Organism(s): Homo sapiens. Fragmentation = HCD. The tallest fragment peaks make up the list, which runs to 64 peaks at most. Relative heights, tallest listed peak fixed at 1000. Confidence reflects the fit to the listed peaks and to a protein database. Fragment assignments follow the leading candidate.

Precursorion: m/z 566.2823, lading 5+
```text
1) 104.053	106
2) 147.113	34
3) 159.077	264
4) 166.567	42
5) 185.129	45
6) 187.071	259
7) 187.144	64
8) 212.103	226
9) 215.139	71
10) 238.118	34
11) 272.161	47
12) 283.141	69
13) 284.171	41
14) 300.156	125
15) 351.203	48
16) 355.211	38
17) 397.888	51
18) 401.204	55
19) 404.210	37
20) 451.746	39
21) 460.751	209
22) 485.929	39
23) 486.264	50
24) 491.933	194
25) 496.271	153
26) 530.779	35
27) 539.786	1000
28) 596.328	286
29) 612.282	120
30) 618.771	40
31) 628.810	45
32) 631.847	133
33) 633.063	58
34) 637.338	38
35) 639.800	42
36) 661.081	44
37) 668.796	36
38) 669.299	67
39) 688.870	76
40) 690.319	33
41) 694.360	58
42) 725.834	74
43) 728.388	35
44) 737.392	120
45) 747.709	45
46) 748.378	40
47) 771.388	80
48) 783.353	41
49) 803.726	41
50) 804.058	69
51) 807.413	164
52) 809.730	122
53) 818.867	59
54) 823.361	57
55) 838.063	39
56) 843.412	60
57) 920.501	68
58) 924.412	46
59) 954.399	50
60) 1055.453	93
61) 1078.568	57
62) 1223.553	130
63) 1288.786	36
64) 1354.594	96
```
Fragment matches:
147.113  y1 +K
284.171  y2 +H
355.211  y3 +A
807.413  y7
404.210  y7++
920.501  y8 +L
460.751  y8++
496.271  y9++ +A
1078.568  y10 +S
539.786  y10++
596.328  y11++ +L
397.888  y11+++
631.847  y12++ +A
688.870  y13++ +N
737.392  y14++ +P
491.933  y14+++
747.709  y21+++
771.388  y22+++ +A
809.730  y23+++ +N[+0.9840]
843.412  y24+++ +T
187.071  b2 +DA
300.156  b3 +L
401.204  b4 +T
1223.553  b12
612.282  b12++
1354.594  b13 +M
783.353  b15++ +PN
818.867  b16++ +A
451.746  y8-H2O++
530.779  y10-H2O++
728.388  y14-H2O++
668.796  b13-H2O++
159.077  a2
272.161  a3
185.129  int AL
187.144  int LT-CO
212.103  int PN
215.139  int LT
283.141  int PNA
104.053  imm. M
Proposed peptides: {"DALTN[+0.9840]AVAHVDDMPNALSALSDLHAHK": "99%"}
PTMs: deamidation on N5
Theoretical neutral mass: 2826.3607 Da
Precursor error: +5.1 ppm
Intensity explained: 80%
Protein: Hemoglobin subunit alpha (HBA1, P69905)
Location: 65-91
Organism: Homo sapiens
Measured neutral mass: 2826.375 Da
Residues whose order the peaks leave open: D1-A2, V7-D12, S21-H24